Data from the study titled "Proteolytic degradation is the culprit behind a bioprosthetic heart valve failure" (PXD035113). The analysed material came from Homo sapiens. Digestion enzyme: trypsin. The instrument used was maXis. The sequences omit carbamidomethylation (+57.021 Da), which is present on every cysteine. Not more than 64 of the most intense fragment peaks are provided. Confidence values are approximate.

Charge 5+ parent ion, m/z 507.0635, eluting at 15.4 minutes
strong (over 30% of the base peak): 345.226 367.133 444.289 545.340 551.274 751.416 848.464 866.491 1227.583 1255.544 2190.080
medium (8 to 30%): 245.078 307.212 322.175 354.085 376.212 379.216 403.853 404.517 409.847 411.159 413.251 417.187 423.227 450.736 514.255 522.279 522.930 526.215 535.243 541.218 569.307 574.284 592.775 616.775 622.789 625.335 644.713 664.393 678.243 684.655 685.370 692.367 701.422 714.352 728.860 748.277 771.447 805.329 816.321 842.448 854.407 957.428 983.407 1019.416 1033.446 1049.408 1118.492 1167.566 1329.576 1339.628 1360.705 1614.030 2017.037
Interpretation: KPVDEYKDCHLAQVPS[-18.0106]HTVVAR (prob. 25%); or KPVDE[-18.0106]YKDCHLAQVPSHTVVAR (prob. 5%)
The doubt is over which residue is modified.
Observed mass: 2530.281 Da
Assignments (best match):
| m/z | ion |
|---|---|
| 307.212 | b3-H2O |
| 345.226 | y3 |
| 376.212 | y7^2 |
| 423.227 | b4-NH3 |
| 444.289 | y4 |
| 541.218 | int(KDCH) |
| 545.340 | y5 |
| 551.274 | b5-H2O |
| 664.393 | y6-H2O |
| 714.352 | b6-H2O |
| 728.860 | b12^2 |
| 751.416 | y7 |
| 842.448 | b7-H2O |
| 848.464 | y8 |
| 1118.492 | b9-NH3 |
| 1255.544 | b10-NH3 |
| 2190.080 | y19-NH3 |